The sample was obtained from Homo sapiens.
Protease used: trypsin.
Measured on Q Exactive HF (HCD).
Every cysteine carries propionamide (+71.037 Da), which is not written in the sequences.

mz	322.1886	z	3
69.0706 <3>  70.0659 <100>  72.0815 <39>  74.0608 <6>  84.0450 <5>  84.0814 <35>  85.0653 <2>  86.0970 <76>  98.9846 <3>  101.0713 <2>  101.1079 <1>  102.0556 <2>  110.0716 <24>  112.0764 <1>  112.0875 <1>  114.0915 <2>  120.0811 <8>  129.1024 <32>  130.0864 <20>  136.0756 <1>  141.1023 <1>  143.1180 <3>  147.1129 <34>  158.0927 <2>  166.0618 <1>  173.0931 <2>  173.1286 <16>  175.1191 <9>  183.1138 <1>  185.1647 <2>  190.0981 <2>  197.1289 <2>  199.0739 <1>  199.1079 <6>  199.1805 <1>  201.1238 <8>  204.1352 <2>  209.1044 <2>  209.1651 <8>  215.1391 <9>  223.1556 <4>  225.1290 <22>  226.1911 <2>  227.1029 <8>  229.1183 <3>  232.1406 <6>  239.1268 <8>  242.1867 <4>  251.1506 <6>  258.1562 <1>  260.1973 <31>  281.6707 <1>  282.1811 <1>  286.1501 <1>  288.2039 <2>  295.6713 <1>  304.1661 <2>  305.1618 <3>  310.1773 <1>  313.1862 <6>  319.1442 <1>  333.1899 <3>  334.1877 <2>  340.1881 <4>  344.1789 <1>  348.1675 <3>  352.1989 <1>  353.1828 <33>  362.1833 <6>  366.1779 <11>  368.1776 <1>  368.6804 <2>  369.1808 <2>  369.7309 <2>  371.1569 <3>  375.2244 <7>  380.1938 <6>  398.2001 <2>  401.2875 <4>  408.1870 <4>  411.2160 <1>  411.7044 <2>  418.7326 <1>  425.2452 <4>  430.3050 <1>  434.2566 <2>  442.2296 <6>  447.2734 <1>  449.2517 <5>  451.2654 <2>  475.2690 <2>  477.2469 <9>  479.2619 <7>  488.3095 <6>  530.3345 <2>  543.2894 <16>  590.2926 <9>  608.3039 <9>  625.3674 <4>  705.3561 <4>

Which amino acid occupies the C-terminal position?
K = lysine.

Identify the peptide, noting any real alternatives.
PELHLDIK, very strong

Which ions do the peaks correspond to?
* 70.0659 = imm(P)
* 74.0608 = y1(2+)
* 84.0450 = imm(E-18)
* 84.0814 = imm(K-17)
* 86.0970 = imm(L/I)
* 101.1079 = imm(K)
* 102.0556 = imm(E)
* 110.0716 = imm(H)
* 129.1024 = y1-18
* 130.0864 = y1-17
* 147.1129 = y1
* 199.1079 = a2
* 201.1238 = int LD-28
* 223.1556 = int LH-28
* 227.1029 = b2
* 229.1183 = int LD
* 239.1268 = b4(2+)
* 242.1867 = y2-18
* 251.1506 = int LH
* 260.1973 = y2
* 295.6713 = b5(2+)
* 313.1862 = y5(2+)
* 340.1881 = b3
* 344.1789 = b6-18(2+)
* 353.1828 = b6(2+)
* 362.1833 = int ELH-18
* 366.1779 = int HLD
* 369.7309 = y6(2+)
* 375.2244 = y3
* 380.1938 = int ELH
* 425.2452 = y7-18(2+)
* 449.2517 = a4
* 477.2469 = b4
* 479.2619 = int LHLD
* 488.3095 = y4
* 625.3674 = y5
* 705.3561 = b6